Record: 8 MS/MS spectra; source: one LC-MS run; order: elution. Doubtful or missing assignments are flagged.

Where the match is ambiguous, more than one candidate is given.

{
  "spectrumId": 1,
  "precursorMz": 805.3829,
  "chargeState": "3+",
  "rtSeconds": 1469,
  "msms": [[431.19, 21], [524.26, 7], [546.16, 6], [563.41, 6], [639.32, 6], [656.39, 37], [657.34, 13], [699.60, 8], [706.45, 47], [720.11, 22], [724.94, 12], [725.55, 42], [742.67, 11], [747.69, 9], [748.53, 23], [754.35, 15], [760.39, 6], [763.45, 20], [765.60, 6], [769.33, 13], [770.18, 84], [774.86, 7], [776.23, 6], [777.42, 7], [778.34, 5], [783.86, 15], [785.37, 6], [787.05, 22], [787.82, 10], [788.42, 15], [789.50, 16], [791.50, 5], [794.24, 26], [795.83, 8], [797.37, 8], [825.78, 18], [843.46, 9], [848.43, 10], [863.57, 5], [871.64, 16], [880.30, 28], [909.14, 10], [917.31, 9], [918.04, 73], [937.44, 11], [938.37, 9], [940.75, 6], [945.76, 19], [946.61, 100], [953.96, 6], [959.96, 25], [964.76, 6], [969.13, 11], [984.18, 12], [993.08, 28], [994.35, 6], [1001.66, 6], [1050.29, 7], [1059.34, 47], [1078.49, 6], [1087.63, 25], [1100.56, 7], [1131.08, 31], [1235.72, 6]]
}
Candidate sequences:
1) GPSGPQGPSGPP(+15.99)GPKGNSGEPGAP(+15.99)GNK (doubtful, 25%)
Observed mass: 2413.127 Da
Fragment ions: {"y4+": 431.19, "y7+ +PGA": 656.39, "y8+ +E": 785.37, "y12+": 1100.56, "y16++": 748.53, "y17++ +P": 797.37, "y18++ +G": 825.78, "y20++ +PS": 917.31, "y23+++ +PQG": 706.45, "y25+++ +SG": 754.35, "b6+": 524.26, "b18++": 787.05, "b20++ +GE": 880.30, "y7-NH3+": 639.32, "y7+ isotope": 657.34}

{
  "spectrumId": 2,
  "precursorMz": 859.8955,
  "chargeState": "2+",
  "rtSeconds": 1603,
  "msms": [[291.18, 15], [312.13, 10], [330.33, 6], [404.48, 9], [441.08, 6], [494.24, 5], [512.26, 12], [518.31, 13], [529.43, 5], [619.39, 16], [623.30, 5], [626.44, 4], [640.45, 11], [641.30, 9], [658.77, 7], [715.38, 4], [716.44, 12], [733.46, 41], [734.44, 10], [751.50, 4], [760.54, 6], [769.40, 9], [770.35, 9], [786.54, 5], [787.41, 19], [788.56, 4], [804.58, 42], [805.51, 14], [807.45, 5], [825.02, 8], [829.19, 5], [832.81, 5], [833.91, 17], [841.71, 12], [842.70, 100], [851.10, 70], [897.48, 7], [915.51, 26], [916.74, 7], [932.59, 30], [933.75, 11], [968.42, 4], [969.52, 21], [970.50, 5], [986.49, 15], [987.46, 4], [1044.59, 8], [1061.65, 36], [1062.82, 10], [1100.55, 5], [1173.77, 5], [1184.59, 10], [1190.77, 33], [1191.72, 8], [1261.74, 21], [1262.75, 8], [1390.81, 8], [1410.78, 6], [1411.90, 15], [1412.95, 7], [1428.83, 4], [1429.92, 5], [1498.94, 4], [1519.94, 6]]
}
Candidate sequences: none found
Observed mass: 1717.776 Da

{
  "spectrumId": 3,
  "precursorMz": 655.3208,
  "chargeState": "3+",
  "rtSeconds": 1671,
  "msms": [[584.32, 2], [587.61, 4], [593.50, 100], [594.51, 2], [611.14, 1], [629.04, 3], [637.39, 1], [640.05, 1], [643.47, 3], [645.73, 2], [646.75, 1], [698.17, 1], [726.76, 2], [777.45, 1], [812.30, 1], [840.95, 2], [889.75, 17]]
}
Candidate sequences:
1) GEPGATGVQGPP(+15.99)GPAGEEGKR (doubtful, 35%)
Observed mass: 1962.941 Da
Fragment ions: {"y18++": 840.95, "y19++ +P": 889.75, "y19+++": 593.50}

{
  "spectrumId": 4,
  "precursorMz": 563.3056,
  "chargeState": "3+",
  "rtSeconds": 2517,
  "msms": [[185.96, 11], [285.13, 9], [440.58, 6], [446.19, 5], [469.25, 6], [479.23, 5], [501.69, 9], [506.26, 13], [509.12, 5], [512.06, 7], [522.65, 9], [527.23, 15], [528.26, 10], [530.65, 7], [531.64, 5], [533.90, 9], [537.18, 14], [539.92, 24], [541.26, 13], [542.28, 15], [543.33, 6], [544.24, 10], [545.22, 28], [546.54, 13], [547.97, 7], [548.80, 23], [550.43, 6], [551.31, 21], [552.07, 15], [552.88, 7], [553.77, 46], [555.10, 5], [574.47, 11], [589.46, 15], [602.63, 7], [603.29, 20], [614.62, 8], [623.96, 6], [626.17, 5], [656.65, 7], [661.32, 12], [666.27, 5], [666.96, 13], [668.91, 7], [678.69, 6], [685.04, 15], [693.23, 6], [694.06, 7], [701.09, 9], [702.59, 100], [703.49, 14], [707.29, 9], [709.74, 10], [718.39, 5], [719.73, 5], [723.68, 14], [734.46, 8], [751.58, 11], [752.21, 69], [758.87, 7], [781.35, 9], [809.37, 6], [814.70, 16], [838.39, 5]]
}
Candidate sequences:
1) ANVAK(+57.02)PGLVDDFEKK (doubtful, 30%)
2) ANVAKPGLVD(+57.02)DFEKK (doubtful, 25%)
3) ANVAKPGLVDD(+57.02)FEKK (doubtful, 15%)
Same sequence; the site is what is uncertain.
Observed mass: 1686.895 Da
Fragment ions (first sequence): {"y4+": 551.31, "y5+ +D": 666.27, "y6+ +D": 781.35, "y10++": 574.47, "y11++ +K(+57.02)": 666.96, "y12++ +A": 702.59, "y13++ +V": 752.21, "y13+++": 501.69, "y14+++ +N": 539.92, "b2+ +AN": 185.96, "b3+ +V": 285.13, "b5+ +AK(+57.02)": 541.26, "b13++": 707.29}

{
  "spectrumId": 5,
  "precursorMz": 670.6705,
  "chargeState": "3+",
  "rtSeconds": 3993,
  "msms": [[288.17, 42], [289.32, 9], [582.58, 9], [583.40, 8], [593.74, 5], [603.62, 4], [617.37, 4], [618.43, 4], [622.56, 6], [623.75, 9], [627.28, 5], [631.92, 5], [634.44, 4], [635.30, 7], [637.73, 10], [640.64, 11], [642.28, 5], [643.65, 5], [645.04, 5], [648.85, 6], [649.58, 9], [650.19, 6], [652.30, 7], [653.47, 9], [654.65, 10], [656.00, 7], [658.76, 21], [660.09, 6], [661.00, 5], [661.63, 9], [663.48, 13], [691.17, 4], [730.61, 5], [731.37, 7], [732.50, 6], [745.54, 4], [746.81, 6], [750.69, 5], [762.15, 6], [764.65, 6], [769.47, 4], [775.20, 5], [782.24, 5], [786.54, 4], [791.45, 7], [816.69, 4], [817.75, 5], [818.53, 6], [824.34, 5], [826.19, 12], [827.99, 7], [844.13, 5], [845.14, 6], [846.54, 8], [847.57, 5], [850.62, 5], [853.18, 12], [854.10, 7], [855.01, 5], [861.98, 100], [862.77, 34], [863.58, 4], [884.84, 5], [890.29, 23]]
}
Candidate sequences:
1) (+57.02)-SSKELEDMNQKLFDLR (doubtful, 30%)
Observed mass: 2008.990 Da
Fragment ions: {"y2+ +LR": 288.17, "y5+ +LFD": 663.48, "y6+ +K": 791.45, "y10++": 640.64, "y13++ +ELE": 826.19, "y14++ +K": 890.29, "b6+": 731.37, "b7+ +D": 846.54, "b14++": 861.98, "b14-H2O++": 853.18, "b7+ isotope": 847.57}

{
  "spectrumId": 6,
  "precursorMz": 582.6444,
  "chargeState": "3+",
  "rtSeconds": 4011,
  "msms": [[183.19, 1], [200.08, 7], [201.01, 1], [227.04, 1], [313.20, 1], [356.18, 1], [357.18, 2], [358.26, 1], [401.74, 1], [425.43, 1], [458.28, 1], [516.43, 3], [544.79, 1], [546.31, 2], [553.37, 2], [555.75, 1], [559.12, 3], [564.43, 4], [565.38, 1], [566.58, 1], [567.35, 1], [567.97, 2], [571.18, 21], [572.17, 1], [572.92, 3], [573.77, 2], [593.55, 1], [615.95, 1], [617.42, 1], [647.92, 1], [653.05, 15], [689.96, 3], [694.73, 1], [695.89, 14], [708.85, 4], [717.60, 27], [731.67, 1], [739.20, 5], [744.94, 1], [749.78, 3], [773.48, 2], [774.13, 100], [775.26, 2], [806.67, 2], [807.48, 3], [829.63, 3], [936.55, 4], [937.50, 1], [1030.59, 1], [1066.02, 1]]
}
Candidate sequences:
1) AQLEFNQIK(+57.02)AEIER (leaning, 75%)
Observed mass: 1744.911 Da
Fragment ions: {"y10++": 653.05, "y11++ +E": 717.60, "y12++ +L": 774.13, "y12+++": 516.43, "y13+++ +Q": 559.12, "b2+ +AQ": 200.08, "b5-H2O+ or y9-NH3++": 571.18}

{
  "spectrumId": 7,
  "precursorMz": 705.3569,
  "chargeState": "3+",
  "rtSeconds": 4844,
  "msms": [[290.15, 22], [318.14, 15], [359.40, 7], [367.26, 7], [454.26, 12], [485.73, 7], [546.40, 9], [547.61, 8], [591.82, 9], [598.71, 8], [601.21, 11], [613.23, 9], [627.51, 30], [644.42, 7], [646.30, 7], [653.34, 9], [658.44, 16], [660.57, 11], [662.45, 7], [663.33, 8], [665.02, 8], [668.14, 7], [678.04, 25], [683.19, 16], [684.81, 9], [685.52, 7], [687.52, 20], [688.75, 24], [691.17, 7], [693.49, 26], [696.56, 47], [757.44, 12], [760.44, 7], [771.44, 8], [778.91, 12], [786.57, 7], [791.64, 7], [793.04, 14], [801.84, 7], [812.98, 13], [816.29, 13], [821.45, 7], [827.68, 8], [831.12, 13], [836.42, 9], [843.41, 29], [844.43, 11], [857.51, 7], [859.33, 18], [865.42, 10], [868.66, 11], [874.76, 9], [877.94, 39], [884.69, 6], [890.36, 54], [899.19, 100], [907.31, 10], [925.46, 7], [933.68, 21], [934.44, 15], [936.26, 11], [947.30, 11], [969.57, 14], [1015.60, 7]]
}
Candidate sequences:
1) (+57.02)-FLPTVGGQLETAGQGFSYGK (leaning, 65%)
Observed mass: 2113.049 Da
Fragment ions: {"y3+ +YGK": 367.26, "y4+ +S": 454.26, "y6+ +GF": 658.44, "y7+ +Q": 786.57, "y8+ +G": 843.41, "y10+ +TA": 1015.60, "y13++ +QLE": 693.49, "y18++": 899.19, "b2+ +(+57.02)-FL": 318.14, "b8+": 857.51, "b13++": 665.02, "b15++ +QG": 757.44, "b16++ +F": 831.12, "b17++ +S": 874.76, "b12-H2O++": 627.51, "a2+": 290.15, "a6+": 644.42, "y5+ or b11++": 601.21, "y8+ isotope": 844.43}

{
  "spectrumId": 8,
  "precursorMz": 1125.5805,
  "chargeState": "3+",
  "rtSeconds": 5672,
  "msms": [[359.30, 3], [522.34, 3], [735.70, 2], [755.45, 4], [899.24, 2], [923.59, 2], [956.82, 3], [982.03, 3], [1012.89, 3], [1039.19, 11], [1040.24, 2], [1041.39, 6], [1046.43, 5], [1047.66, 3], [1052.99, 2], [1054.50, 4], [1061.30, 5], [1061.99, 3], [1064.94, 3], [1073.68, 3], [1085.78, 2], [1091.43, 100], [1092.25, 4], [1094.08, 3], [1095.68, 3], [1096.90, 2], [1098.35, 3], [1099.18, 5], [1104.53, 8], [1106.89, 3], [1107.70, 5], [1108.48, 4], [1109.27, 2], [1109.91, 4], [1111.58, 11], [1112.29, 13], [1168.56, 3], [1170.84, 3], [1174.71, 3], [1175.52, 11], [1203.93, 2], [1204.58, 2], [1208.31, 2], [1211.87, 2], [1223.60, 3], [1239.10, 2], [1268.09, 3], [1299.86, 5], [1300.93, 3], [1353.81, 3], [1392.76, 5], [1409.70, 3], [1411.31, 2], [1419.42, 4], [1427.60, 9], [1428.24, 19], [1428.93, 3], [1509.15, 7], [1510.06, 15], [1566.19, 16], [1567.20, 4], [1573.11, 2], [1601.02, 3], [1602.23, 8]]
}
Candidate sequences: none found
Observed mass: 3373.720 Da

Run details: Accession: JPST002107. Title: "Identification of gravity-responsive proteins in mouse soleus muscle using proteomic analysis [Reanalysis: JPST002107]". The sample is from Mus musculus. Proteomic study of mouse soleus muscle under altered gravity (spaceflight, hypergravity and hindlimb unloading) to find gravity-responsive proteins linked to muscle and bone loss. Muscles from male C57BL/6J mice were analysed against matched controls, and soluble and insoluble protein fractions appear to have been measured separately. Soleus muscle proteins, apparently split into soluble and insoluble fractions, tryptic digestion, LC-MS/MS data-dependent acquisition on LTQ Orbitrap Elite; Mascot search against UniProt, 1% FDR; label-free quantification in Progenesis. Cleavage enzyme: trypsin. Instrument used: LTQ Orbitrap Elite. MS2 resolution: low (0.5 m/z tolerance).